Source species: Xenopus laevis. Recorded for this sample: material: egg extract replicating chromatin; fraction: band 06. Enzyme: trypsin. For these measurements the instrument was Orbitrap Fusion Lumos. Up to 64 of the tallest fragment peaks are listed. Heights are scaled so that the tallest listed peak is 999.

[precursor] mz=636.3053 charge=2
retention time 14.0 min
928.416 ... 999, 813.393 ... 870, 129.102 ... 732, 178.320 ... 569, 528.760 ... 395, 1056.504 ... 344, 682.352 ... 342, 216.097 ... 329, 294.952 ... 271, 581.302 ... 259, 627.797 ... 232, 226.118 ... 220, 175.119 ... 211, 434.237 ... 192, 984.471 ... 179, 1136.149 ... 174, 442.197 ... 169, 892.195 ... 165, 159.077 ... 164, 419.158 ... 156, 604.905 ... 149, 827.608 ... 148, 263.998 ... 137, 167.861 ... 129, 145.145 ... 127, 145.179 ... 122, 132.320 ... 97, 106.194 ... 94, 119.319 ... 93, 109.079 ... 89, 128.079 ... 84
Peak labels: y8 (928.416), y7 (813.393), y9^2+ (528.760), y9 (1056.504), y6 (682.352), b2 (216.097), y5 (581.302), prec-NH3^2+ (627.797), y1 (175.119), y4 (434.237), b4-NH3 (442.197), internal SA (159.077)
Best hit: TNKDMTFTSAR (near certain)
PTMs: none | Calculated mass: 1270.5976 Da | Error: -1.2 ppm | Intensity explained: 55% | Bond coverage: 7 of 10 | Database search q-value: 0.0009 | Precursor neutral mass: 1270.596 Da